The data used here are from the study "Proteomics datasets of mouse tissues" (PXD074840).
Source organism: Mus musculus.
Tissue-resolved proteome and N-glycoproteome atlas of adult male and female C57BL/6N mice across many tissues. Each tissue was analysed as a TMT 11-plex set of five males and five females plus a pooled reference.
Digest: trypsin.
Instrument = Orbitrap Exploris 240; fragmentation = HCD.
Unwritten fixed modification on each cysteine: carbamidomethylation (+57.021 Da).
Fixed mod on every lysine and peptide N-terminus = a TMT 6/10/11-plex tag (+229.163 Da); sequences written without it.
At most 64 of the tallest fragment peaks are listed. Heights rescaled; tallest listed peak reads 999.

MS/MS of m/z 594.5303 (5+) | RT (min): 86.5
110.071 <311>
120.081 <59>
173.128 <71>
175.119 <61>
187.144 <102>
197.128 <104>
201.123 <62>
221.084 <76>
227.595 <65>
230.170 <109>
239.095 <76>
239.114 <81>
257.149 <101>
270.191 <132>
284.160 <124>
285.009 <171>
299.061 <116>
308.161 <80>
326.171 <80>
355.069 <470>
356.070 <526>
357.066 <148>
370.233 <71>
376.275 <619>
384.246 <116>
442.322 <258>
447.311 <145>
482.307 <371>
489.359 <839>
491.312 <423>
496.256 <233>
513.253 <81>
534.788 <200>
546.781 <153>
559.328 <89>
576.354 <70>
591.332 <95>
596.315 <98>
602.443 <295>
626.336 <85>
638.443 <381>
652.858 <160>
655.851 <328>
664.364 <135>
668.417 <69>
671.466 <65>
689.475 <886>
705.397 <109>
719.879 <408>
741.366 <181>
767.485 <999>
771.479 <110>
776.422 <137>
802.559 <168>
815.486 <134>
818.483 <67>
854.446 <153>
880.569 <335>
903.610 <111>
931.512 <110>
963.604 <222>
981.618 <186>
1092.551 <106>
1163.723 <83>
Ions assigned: 175.12 y1, 513.25 y4, 626.34 y5, 741.37 y6, 854.45 y7, 496.26 y8++, 1092.55 y9, 546.78 y9++, 596.32 y10++, 652.86 y11++, 559.33 b3, 771.48 b5, 931.51 b6, 534.79 b7++, 591.33 b8++, 655.85 b9++, 719.88 b10++, 776.42 b11++, 110.07 imm. H, 230.17 tag ion
Ranked matches: {"DLTVLCHLEQLLLVTHLDLSHNR": "99%"}
Cleavages seen: 17 of 22
Protein: Geranylgeranyl transferase type-2 subunit alpha (Rabggta, Q9JHK4)
Residues: 452-474
Protein's organism: Mus musculus
Precursor neutral mass: 2967.615 Da
Order not shown by the fragments: D1-T3, V4-L5, S20-N22
Looks chimeric with: IVPVEITISLLK, 3+, precursor 595.06. Ions: 376.28 y1, 442.32 b2, 489.36 y2, 602.44 y3, 638.44 b4, 689.48 y4, 767.49 b5, 802.56 y5, 880.57 b6, 903.61 y6, 981.62 b7